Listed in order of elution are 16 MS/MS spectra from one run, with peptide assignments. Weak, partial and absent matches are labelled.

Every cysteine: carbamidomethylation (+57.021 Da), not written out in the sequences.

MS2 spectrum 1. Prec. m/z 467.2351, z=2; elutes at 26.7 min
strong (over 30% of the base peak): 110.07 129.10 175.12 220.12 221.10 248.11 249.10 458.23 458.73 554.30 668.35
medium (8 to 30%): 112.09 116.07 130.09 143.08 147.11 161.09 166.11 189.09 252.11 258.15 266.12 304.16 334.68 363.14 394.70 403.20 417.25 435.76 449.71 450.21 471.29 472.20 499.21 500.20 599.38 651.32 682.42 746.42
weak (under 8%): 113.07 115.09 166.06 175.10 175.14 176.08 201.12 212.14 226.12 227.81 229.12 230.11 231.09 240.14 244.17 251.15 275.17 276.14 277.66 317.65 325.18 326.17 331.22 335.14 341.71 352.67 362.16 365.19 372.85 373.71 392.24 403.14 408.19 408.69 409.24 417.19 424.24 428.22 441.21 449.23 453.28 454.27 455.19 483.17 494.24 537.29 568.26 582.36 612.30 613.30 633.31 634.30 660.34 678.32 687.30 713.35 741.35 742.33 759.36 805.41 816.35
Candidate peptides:
* QHNHLER | confident, 99%
Precursor error: -2.2 ppm; Protein match: Oxysterol-binding protein 1 (Osbp, Q3B7Z2); Location: 312-318
Annotated peaks:
m/z 110.07: immonium H
m/z 112.09: immonium R-NH3
m/z 175.12: y1
m/z 248.11: b2-H2O
m/z 249.10: b2-NH3
m/z 251.15: int. HL
m/z 252.11: int. HN
m/z 266.12: b2
m/z 277.66: y4 2+
m/z 304.16: y2
m/z 326.17: y5-NH3 2+
m/z 334.68: y5 2+
m/z 362.16: b3-H2O
m/z 363.14: b3-NH3
m/z 365.19: int. NHL
m/z 394.70: y6-NH3 2+
m/z 403.20: y6 2+
m/z 417.25: y3
m/z 458.23: prec-H2O 2+
m/z 458.73: prec-NH3 2+
m/z 494.24: int. NHLE
m/z 499.21: b4-H2O
m/z 500.20: b4-NH3
m/z 554.30: y4
m/z 612.30: b5-H2O
m/z 651.32: y5-NH3
m/z 668.35: y5
m/z 742.33: b6-NH3
m/z 759.36: b6
m/z 805.41: y6
Apparently also in the isolation window: STM[Oxidation]KPVQK [z=2] - y1 147.11, b2 189.09, y2 275.17, y4 471.29, y5 599.38, b6 660.34, y6 746.42

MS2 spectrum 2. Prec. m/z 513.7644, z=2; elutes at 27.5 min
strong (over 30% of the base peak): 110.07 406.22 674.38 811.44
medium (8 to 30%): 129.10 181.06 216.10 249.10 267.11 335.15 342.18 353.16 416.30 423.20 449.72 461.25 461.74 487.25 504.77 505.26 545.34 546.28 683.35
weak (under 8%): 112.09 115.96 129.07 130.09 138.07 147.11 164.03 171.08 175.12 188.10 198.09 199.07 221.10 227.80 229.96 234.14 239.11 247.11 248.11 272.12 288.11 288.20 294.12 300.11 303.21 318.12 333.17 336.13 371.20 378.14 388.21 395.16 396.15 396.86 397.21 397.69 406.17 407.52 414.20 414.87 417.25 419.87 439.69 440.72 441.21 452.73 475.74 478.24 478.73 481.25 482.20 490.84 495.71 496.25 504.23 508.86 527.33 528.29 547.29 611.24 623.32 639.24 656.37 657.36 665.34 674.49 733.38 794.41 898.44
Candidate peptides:
* SQHEELRK | probable, 90%
Precursor error: -10.9 ppm; Protein match: Golgi integral membrane protein 4 (Golim4, Q8BXA1); Location: 123-130
Annotated peaks:
m/z 110.07: immonium H
m/z 112.09: immonium R-NH3
m/z 129.10: y1-H2O
m/z 130.09: y1-NH3
m/z 147.11: y1
m/z 188.10: a2
m/z 198.09: b2-H2O
m/z 199.07: b2-NH3
m/z 216.10: b2
m/z 239.11: int. HE-CO
m/z 249.10: int. HE-H2O
m/z 267.11: int. HE
m/z 303.21: y2
m/z 335.15: b3-H2O
m/z 353.16: b3
m/z 378.14: int. HEE-H2O
m/z 395.16: int. QHE
m/z 396.15: int. HEE
m/z 397.21: y6-H2O 2+
m/z 406.22: y6 2+
m/z 416.30: y3
m/z 440.72: b7 2+
m/z 461.25: y7-H2O 2+
m/z 461.74: y7-NH3 2+
m/z 482.20: b4
m/z 527.33: y4-H2O
m/z 545.34: y4
m/z 611.24: b5
m/z 656.37: y5-H2O
m/z 657.36: y5-NH3
m/z 674.38: y5
m/z 794.41: y6-NH3
m/z 811.44: y6

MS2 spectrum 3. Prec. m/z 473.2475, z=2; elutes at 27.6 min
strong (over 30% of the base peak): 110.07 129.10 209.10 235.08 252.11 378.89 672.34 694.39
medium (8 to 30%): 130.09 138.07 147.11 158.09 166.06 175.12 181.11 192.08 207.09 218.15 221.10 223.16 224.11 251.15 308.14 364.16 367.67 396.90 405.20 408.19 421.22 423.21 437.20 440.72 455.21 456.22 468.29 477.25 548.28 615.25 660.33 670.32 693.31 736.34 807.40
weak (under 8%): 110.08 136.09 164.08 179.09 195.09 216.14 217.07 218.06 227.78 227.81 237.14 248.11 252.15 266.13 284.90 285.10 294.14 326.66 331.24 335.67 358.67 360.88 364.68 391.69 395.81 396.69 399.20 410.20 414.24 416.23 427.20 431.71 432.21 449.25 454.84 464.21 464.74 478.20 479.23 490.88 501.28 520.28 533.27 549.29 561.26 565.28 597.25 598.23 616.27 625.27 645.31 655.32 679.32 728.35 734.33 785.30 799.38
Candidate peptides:
* NHPEHLAK | confident, 99%
Precursor error: -2.5 ppm; Protein match: Zinc finger X-chromosomal protein (Zfx, P17012); Location: 440-447
Annotated peaks:
m/z 110.07: immonium H
m/z 129.10: y1-H2O
m/z 130.09: y1-NH3
m/z 147.11: y1
m/z 218.15: y2
m/z 224.11: a2
m/z 235.08: b2-NH3
m/z 252.11: b2
m/z 308.14: b5 2+
m/z 331.24: y3
m/z 364.16: int. HPE
m/z 364.68: b6 2+
m/z 416.23: y7 2+
m/z 464.74: prec-NH3 2+
m/z 468.29: y4
m/z 477.25: int. PEHL
m/z 478.20: b4
m/z 548.28: int. PEHLA
m/z 597.25: b5-H2O
m/z 598.23: b5-NH3
m/z 694.39: y6
m/z 728.35: b6
m/z 799.38: b7

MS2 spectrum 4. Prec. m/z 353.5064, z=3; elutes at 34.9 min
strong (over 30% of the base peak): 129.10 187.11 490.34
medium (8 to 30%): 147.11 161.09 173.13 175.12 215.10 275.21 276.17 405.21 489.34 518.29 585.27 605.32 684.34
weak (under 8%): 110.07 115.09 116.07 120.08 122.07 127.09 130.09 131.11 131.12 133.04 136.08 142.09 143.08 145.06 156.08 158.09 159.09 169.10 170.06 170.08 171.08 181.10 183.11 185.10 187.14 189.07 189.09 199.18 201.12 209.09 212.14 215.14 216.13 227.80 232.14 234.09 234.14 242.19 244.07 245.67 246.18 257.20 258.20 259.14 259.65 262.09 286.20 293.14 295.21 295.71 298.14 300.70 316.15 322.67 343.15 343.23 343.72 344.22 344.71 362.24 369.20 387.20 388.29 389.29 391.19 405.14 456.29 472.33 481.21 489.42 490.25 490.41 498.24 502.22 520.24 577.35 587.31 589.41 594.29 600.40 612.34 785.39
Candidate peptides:
* ICTVSEHGR | probable, 90%
Precursor error: -0.1 ppm; Protein match: Obscurin-like protein 1 (Obsl1, D3YYU8); Location: 592-600
Annotated peaks:
m/z 110.07: immonium H
m/z 133.04: immonium C(cam)
m/z 158.09: y1-NH3
m/z 175.12: y1
m/z 185.10: y3 2+
m/z 232.14: y2
m/z 293.14: y5 2+
m/z 369.20: y3
m/z 498.24: y4
m/z 585.27: y5
m/z 684.34: y6
m/z 785.39: y7

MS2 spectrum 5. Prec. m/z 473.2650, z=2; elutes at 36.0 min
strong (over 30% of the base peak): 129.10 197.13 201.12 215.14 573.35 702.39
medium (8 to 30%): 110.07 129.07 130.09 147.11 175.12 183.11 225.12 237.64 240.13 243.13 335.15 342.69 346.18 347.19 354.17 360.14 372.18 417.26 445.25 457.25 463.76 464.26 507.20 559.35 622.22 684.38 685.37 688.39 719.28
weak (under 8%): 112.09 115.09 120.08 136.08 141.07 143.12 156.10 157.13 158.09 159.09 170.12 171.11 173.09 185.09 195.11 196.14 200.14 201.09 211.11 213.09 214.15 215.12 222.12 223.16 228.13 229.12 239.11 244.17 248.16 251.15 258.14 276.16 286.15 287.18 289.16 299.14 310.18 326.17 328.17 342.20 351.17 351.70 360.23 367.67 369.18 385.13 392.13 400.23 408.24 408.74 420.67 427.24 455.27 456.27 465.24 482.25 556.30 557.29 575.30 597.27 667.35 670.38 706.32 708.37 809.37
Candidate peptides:
* EKELVAEK | probable, 90%
* EIEVGGGRK with an M+1 precursor | unlikely, 5%
Different peptides fit this precursor.
Precursor error: -2.6 ppm; Protein match: Early endosome antigen 1 (Eea1, Q8BL66); Location: 1116-1123
Annotated peaks for the leading candidate:
m/z 129.10: y1-H2O
m/z 130.09: y1-NH3
m/z 147.11: y1
m/z 215.12: y4-NH3 2+
m/z 240.13: b2-H2O
m/z 258.14: b2
m/z 276.16: y2
m/z 347.19: y3
m/z 369.18: b3-H2O
m/z 400.23: y7-NH3 2+
m/z 408.74: y7 2+
m/z 464.26: prec-H2O 2+
m/z 559.35: y5
m/z 670.38: b6
m/z 688.39: y6
Apparently also in the isolation window: EVPDGDCR [z=2] - y1 175.12, b2 229.12, b3 326.17, y2 335.15, y4 507.20, y5 622.22, y6 719.28

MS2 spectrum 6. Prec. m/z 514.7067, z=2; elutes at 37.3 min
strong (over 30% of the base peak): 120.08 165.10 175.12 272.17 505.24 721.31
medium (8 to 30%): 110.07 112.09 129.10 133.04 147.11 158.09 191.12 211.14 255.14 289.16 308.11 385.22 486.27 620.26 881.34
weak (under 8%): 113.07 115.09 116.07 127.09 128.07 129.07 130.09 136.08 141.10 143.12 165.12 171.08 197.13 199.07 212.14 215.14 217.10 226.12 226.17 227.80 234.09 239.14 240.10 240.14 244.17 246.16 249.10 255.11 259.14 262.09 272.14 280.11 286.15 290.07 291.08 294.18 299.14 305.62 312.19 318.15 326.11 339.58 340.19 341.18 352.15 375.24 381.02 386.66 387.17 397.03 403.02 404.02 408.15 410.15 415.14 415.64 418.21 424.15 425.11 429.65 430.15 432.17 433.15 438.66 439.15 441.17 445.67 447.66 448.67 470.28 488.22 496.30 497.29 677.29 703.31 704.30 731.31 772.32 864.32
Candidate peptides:
* FCTDSENR | confident, 99%
Precursor error: -3.9 ppm; Protein match: Serine/threonine-protein kinase 38-like (Stk38l, Q7TSE6); Location: 361-368
Annotated peaks:
m/z 112.09: immonium R-NH3
m/z 120.08: immonium F
m/z 133.04: immonium C(cam)
m/z 158.09: y1-NH3
m/z 175.12: y1
m/z 234.09: int. CT-CO
m/z 262.09: int. CT
m/z 272.14: y2-NH3
m/z 280.11: a2
m/z 289.16: y2
m/z 308.11: b2
m/z 352.15: y6-H2O 2+
m/z 432.17: y7-H2O 2+
m/z 433.15: int. TDSE
m/z 441.17: y7 2+
m/z 505.24: y4
m/z 620.26: y5
m/z 721.31: y6
m/z 864.32: y7-NH3
m/z 881.34: y7

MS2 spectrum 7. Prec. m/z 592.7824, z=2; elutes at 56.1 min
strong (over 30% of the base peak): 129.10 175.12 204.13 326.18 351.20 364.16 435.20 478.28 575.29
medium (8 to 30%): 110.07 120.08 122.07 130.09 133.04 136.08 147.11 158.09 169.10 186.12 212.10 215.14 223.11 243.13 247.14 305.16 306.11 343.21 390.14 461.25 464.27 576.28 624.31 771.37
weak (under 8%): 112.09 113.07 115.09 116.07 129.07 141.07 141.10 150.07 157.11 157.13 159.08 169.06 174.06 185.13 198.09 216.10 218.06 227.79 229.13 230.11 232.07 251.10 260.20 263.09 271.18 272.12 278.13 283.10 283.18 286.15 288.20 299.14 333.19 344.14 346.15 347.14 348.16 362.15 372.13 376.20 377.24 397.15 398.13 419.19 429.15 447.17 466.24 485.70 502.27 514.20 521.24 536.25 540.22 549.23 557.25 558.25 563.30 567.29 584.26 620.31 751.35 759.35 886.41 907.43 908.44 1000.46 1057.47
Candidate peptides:
* GTM[Oxidation]KMM[Oxidation]QAVR | likely, 65%
* GTM[Oxidation]KM[Oxidation]MQAVR | unlikely, 20%
Positional isomers that this scan does not fully resolve.
Protein match: Glucose-fructose oxidoreductase domain-containing protein 1 (Gfod1, Q3UHD2); Location: 305-314
Annotated peaks for the leading candidate:
m/z 112.09: immonium R-NH3
m/z 141.07: b2-H2O
m/z 157.11: y1-H2O
m/z 158.09: y1-NH3
m/z 159.08: b2
m/z 175.12: y1
m/z 306.11: b3
m/z 584.26: prec-NH3 2+
m/z 620.31: y5
m/z 751.35: y6

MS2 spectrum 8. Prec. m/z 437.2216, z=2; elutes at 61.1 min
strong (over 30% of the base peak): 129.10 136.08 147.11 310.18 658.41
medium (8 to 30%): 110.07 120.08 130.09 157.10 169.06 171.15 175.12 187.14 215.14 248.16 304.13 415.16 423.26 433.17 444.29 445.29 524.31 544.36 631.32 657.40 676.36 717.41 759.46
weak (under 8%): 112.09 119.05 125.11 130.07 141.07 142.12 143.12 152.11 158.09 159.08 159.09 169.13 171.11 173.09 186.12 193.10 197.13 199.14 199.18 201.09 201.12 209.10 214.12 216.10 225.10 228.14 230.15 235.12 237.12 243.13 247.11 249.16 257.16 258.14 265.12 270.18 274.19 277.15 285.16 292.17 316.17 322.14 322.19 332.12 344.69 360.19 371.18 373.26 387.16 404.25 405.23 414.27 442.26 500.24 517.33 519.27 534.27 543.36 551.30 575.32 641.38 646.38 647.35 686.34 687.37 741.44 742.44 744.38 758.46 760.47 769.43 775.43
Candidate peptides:
* EGYTIYK | confident, 99%
Precursor error: +0.8 ppm; Protein match: Clustered mitochondria protein homolog (Cluh, Q5SW19); Location: 1173-1179
Annotated peaks:
m/z 129.10: y1-H2O
m/z 130.09: y1-NH3
m/z 136.08: immonium Y
m/z 147.11: y1
m/z 159.08: a2
m/z 169.06: b2-H2O
m/z 292.17: y2-H2O
m/z 310.18: y2
m/z 322.14: a3
m/z 332.12: b3-H2O
m/z 423.26: y3
m/z 433.17: b4-H2O
m/z 524.31: y4
m/z 687.37: y5
Apparently also in the isolation window: GVAELGVTK [z=2] - b2 157.10, b3 228.14, y2 248.16, y4 404.25, y5 517.33, y6 646.38, y7 717.41

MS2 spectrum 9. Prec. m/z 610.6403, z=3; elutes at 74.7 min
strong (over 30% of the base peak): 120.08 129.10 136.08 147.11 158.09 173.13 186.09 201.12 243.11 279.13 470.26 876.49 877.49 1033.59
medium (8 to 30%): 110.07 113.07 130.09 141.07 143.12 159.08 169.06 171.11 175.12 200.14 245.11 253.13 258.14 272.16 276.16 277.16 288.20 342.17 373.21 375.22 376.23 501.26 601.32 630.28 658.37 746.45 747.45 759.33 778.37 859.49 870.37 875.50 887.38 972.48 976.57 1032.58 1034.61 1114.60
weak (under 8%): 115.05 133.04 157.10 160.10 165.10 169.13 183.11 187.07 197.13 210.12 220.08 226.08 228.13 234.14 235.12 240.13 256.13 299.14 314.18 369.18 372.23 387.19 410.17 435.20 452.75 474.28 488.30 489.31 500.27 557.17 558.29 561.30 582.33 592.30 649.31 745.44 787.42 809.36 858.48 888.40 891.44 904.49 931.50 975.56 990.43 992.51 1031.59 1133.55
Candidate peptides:
* SIAVYYDNPHTVPPEK | confident, 99%
Precursor error: -0.3 ppm; Protein match: Testis-expressed protein 264 homolog (Tex264, E9Q137); Location: 76-91
Annotated peaks:
m/z 110.07: immonium H
m/z 129.10: y1-H2O
m/z 130.09: y1-NH3
m/z 136.08: immonium Y
m/z 147.11: y1
m/z 173.13: a2
m/z 183.11: b2-H2O
m/z 201.12: b2
m/z 258.14: y2-H2O
m/z 272.16: b3
m/z 276.16: y2
m/z 373.21: y3
m/z 452.75: y8 2+
m/z 470.26: y4
m/z 501.26: y9-NH3 2+
m/z 904.49: y8
m/z 1133.55: y10

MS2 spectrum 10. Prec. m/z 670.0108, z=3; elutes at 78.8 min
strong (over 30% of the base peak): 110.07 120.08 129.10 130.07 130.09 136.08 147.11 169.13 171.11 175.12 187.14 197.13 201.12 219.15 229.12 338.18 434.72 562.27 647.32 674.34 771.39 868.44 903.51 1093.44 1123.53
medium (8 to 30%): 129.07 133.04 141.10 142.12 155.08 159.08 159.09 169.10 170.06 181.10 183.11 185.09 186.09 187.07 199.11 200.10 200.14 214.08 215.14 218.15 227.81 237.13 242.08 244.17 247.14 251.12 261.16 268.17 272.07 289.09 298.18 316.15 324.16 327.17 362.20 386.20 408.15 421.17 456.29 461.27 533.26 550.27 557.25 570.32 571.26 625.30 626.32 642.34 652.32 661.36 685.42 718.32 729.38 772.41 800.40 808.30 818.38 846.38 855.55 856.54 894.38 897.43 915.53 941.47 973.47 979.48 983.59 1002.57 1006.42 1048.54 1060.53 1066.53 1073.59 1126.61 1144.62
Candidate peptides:
* LTTLANGEAAPTPPPDSEVK | probable, 90%
Precursor error: -2.7 ppm; Protein match: ATP-dependent RNA helicase DDX18 (Ddx18, Q8K363); Location: 90-109
Annotated peaks:
m/z 129.10: y1-H2O
m/z 130.09: y1-NH3
m/z 147.11: y1
m/z 187.14: a2
m/z 197.13: b2-H2O
m/z 215.14: b2
m/z 298.18: b3-H2O
m/z 316.15: int. SEV
m/z 386.20: y7 2+
m/z 434.72: y8 2+
m/z 674.34: y6
m/z 771.39: y7
m/z 800.40: b8
m/z 868.44: y8
m/z 897.43: y18 2+
m/z 1048.54: y10-H2O
m/z 1066.53: y10

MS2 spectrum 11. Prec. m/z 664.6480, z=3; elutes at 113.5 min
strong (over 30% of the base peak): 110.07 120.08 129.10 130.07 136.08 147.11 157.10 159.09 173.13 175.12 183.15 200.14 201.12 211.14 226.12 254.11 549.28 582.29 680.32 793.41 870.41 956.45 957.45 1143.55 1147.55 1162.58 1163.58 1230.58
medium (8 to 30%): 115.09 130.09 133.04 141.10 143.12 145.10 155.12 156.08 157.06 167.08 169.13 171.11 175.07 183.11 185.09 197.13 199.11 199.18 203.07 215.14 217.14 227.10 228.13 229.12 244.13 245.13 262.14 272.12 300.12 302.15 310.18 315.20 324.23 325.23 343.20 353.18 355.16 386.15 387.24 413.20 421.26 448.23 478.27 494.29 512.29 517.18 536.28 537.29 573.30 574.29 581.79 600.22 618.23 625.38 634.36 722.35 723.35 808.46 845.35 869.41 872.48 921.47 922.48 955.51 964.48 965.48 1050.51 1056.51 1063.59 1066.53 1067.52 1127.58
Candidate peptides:
* NIPQCMTPEQLMTLCR | probable, 90%
Precursor error: +6.3 ppm; Protein match: HEAT repeat-containing protein 3 (Heatr3, Q8BQM4); Location: 529-544
Annotated peaks:
m/z 133.04: immonium C(cam)
m/z 175.12: y1
m/z 200.14: a2
m/z 228.13: b2
m/z 448.23: y3
m/z 549.28: y4
m/z 574.29: y9 2+
m/z 680.32: y5
m/z 793.41: y6
m/z 921.47: y7
m/z 1050.51: y8
m/z 1147.55: y9
m/z 1230.58: y10-H2O

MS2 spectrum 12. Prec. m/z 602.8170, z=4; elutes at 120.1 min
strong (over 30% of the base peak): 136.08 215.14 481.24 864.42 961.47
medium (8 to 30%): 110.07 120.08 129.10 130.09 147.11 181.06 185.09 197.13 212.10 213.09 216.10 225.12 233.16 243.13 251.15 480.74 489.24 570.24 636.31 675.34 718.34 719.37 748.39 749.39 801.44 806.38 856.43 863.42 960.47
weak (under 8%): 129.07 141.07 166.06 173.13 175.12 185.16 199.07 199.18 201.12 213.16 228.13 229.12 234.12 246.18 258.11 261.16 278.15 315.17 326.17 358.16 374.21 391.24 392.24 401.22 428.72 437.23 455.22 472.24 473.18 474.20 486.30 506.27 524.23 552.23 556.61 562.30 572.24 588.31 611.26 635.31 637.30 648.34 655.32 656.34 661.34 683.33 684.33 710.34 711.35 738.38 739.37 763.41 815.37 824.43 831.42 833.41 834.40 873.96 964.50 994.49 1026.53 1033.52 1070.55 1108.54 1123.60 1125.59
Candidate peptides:
* SQVLLSLHEMFPAVHAAEMAVK | probable, 90%
Precursor error: -0.1 ppm; Protein match: Tetratricopeptide repeat protein 33 (Ttc33, Q9D6K7); Location: 100-121
Annotated peaks:
m/z 110.07: immonium H
m/z 120.08: immonium F
m/z 129.10: y1-H2O
m/z 130.09: y1-NH3
m/z 147.11: y1
m/z 199.07: b2-NH3
m/z 216.10: b2
m/z 246.18: y2
m/z 315.17: b3
m/z 428.72: y8 2+
m/z 556.61: y15 3+
m/z 562.30: y11 2+
m/z 648.34: y6
m/z 719.37: y7
m/z 834.40: y15 2+
m/z 856.43: y8
m/z 1026.53: y10
m/z 1123.60: y11
Apparently also in the isolation window: ELPDLEDLMK [z=2] - b2 243.13, y2 278.15, b4 455.22, y5 635.31, y6 748.39, y7 863.42, y8 960.47

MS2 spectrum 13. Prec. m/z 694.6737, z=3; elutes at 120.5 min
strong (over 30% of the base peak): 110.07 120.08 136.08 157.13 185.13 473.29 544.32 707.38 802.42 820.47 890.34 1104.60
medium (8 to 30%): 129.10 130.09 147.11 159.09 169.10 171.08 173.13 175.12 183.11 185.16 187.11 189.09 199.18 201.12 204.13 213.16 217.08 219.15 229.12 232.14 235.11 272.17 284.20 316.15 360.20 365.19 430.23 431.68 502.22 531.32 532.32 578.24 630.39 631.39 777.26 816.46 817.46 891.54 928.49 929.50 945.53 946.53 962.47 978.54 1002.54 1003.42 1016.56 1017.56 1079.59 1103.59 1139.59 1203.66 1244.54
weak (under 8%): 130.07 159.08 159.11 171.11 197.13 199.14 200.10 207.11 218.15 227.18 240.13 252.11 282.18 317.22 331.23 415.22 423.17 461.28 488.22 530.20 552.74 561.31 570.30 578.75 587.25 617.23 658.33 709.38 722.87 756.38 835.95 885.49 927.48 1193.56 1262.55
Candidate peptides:
* NDYHSCLLTSAIYALQGR | confident, 99%
Precursor error: -0.4 ppm; Protein match: MKIAA0372 protein (Skic3, Q6ZQC8); Location: 401-418
Annotated peaks:
m/z 110.07: immonium H
m/z 136.08: immonium Y
m/z 175.12: y1
m/z 232.14: y2
m/z 360.20: y3
m/z 461.28: int. IYAL
m/z 473.29: y4
m/z 502.22: b8 2+
m/z 530.20: b4
m/z 544.32: y5
m/z 552.74: b9 2+
m/z 587.25: b10-H2O 2+
m/z 617.23: b5
m/z 707.38: y6
m/z 777.26: b6
m/z 820.47: y7
m/z 890.34: b7
m/z 978.54: y9
m/z 1003.42: b8
m/z 1079.59: y10
m/z 1244.54: b11-H2O
m/z 1262.55: b11
Apparently also in the isolation window: ALVSAQWVAEALK [z=2] - y1 147.11, b2 185.13, b3 284.20, y3 331.23, y5 531.32, y6 630.39, y7 816.46

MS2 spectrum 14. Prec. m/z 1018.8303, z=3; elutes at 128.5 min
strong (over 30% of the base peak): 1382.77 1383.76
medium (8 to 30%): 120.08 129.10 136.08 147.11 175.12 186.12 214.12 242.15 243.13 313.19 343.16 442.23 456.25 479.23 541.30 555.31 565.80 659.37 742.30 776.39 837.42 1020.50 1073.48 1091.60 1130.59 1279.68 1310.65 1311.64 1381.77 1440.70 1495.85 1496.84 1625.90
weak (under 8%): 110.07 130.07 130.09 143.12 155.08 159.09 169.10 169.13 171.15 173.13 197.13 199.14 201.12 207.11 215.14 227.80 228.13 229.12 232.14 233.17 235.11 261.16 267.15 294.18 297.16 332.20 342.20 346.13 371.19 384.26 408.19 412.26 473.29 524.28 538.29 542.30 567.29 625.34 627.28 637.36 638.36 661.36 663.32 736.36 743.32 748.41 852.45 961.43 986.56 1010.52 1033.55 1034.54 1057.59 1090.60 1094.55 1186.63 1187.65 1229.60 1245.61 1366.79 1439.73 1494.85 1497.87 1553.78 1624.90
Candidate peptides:
* LFAPAQSQDDPYLSIYDPPVPDFTVMK | probable, 90%
Precursor error: -1.4 ppm; Protein match: Mannose-6-phosphate isomerase (Mpi, Q924M7); Location: 323-349
Annotated peaks:
m/z 120.08: immonium F
m/z 129.10: y1-H2O
m/z 130.09: y1-NH3
m/z 136.08: immonium Y
m/z 147.11: y1
m/z 233.17: a2
m/z 261.16: b2
m/z 332.20: b3
m/z 565.80: y10 2+
m/z 625.34: y5
m/z 837.42: y7
m/z 852.45: y15-H2O 2+
m/z 1033.55: y9
m/z 1073.48: b10
m/z 1130.59: y10
m/z 1245.61: y11

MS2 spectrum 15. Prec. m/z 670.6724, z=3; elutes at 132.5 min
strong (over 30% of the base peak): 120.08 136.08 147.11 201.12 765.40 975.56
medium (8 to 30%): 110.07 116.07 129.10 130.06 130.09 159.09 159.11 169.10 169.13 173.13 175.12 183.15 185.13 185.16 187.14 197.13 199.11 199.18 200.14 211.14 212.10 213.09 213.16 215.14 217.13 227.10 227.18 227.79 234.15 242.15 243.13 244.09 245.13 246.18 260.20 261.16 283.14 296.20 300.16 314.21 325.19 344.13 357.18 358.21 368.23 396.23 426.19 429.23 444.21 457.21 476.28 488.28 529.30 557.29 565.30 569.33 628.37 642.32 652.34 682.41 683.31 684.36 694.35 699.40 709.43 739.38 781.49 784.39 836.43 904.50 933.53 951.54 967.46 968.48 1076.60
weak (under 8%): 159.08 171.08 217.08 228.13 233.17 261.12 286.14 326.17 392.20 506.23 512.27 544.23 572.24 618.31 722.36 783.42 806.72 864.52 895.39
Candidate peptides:
* EDLSPFIIQMAAEYVQR | probable, 90%
Precursor error: +1.3 ppm; Protein match: Nidogen-1 (Nid1, P10493); Location: 124-140
Annotated peaks:
m/z 120.08: immonium F
m/z 136.08: immonium Y
m/z 175.12: y1
m/z 217.08: a2
m/z 565.30: y4
m/z 652.34: y11-H2O 2+
m/z 694.35: y5
m/z 765.40: y6
m/z 783.42: y13 2+
m/z 784.39: b7-H2O
m/z 836.43: y7
m/z 967.46: y8

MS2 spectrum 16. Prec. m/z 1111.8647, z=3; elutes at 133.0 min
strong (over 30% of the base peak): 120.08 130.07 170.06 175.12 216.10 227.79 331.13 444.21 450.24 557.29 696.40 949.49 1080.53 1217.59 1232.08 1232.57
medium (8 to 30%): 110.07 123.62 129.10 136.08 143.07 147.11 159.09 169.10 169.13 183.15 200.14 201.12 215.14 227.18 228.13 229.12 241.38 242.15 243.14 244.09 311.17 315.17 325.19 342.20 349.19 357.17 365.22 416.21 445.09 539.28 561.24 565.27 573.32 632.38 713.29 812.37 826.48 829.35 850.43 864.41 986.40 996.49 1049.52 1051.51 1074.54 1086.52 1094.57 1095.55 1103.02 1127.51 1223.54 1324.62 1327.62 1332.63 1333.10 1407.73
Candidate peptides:
* ISQDLLSNPLCEQDQDFLHMVTALDTAMK | probable, 90%
Precursor error: -0.1 ppm; Protein match: Bridging integrator 3 (Bin3, Q9JI08); Location: 62-90
Annotated peaks:
m/z 110.07: immonium H
m/z 120.08: immonium F
m/z 129.10: y1-H2O
m/z 147.11: y1
m/z 201.12: b2
m/z 311.17: b3-H2O
m/z 315.17: int. LSN
m/z 325.19: int. NPL
m/z 331.13: int. SQD
m/z 342.20: int. DLL
m/z 349.19: y3
m/z 416.21: a4
m/z 444.21: b4
m/z 450.24: y4
m/z 539.28: b5-H2O
m/z 557.29: b5
m/z 565.27: y5
m/z 850.43: y8
m/z 949.49: y9
m/z 1080.53: y10
m/z 1127.51: b19 2+
m/z 1217.59: y11
m/z 1223.54: y21-NH3 2+
m/z 1232.08: y21 2+
m/z 1232.57: y21 2+ isotope
m/z 1332.63: y23 2+

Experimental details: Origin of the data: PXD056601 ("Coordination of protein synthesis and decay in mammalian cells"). organism=Mus musculus. enzyme=trypsin. These are HCD spectra acquired on Orbitrap Exploris 480.